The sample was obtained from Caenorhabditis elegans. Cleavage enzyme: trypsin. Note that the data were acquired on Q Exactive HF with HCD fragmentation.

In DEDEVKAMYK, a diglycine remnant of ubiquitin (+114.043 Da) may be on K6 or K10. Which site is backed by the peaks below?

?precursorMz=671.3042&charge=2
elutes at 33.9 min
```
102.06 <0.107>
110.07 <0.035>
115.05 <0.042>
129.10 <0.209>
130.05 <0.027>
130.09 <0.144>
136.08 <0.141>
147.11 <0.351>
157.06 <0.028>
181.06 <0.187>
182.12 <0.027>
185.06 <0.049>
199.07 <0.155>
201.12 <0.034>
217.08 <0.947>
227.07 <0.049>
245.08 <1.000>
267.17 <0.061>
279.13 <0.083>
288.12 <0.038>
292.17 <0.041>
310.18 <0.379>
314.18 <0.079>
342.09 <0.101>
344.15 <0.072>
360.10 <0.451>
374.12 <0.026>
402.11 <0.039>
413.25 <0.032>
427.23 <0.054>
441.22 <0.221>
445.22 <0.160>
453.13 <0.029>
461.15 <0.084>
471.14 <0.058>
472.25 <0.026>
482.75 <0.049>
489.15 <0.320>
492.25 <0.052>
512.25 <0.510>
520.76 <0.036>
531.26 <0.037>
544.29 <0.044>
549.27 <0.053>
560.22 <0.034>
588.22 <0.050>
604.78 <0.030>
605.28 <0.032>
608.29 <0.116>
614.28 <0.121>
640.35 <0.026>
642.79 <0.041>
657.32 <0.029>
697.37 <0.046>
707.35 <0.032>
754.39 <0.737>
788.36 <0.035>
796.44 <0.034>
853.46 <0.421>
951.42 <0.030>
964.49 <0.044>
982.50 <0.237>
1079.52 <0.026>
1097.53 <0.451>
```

K6 carries the modification: DEDEVK[+114.0429]AMYK. Take y1 at 147.11, y2 at 310.18 and y4 at 512.25: this evidence fits K6 and not K10.

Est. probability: 0.99
Ion assignments: 102.06 immonium E | 129.10 y1-18 | 130.09 y1-17 | 136.08 immonium Y | 147.11 y1 | 217.08 a2 | 227.07 b2-18 | 245.08 b2 | 292.17 y2-18 | 310.18 y2 | 314.18 int(K[+114.0429]A) | 342.09 b3-18 | 344.15 int(DEV) | 360.10 b3 | 374.12 int(EDE) | 413.25 int(VK[+114.0429]A) | 427.23 y6^2 | 441.22 y3 | 445.22 int(K[+114.0429]AM) | 461.15 a4 | 471.14 b4-18 | 482.75 y7-18^2 | 489.15 b4 | 512.25 y4 | 544.29 int(VK[+114.0429]AM) | 549.27 y8^2 | 560.22 a5 | 588.22 b5 | 604.78 y9-18^2 | 605.28 y9-17^2 | 608.29 int(K[+114.0429]AMY) | 754.39 y5 | 853.46 y6 | 964.49 y7-18 | 982.50 y7 | 1079.52 y8-18 | 1097.53 y8